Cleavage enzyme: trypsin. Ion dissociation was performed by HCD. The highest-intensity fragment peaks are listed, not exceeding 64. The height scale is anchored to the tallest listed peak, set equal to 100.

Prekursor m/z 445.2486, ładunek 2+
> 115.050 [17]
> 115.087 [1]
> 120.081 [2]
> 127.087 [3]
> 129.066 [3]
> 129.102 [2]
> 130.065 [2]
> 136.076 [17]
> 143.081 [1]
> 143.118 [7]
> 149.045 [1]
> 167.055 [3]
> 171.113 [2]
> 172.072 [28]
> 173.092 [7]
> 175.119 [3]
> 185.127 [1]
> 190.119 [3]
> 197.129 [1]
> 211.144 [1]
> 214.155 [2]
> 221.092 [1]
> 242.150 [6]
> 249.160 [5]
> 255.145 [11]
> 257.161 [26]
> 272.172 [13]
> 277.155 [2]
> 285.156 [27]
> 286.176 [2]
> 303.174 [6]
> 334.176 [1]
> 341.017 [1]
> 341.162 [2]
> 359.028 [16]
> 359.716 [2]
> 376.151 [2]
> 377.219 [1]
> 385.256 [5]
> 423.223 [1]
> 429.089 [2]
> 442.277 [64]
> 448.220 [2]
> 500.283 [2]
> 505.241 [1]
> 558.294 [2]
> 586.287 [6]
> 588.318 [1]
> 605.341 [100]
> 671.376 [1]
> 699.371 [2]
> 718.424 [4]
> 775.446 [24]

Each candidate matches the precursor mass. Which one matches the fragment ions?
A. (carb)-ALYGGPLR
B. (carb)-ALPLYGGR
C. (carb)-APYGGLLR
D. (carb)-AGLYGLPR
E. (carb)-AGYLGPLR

Option: D; peptide: (carb)-AGLYGLPR.

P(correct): 0.99
Fragment assignments: {"115.050": "b1", "136.076": "imm. Y", "143.118": "internal GL-CO", "171.113": "internal GL", "172.072": "b2", "175.119": "y1", "211.144": "internal LP", "221.092": "internal YG", "249.160": "internal LY-CO", "255.145": "y2-NH3", "257.161": "a3", "272.172": "y2", "277.155": "internal LY", "285.156": "b3", "303.174": "y5++", "334.176": "internal GLY", "359.716": "y6++", "385.256": "y3", "442.277": "y4", "448.220": "b4", "505.241": "b5", "588.318": "y5-NH3", "605.341": "y5", "718.424": "y6", "775.446": "y7"}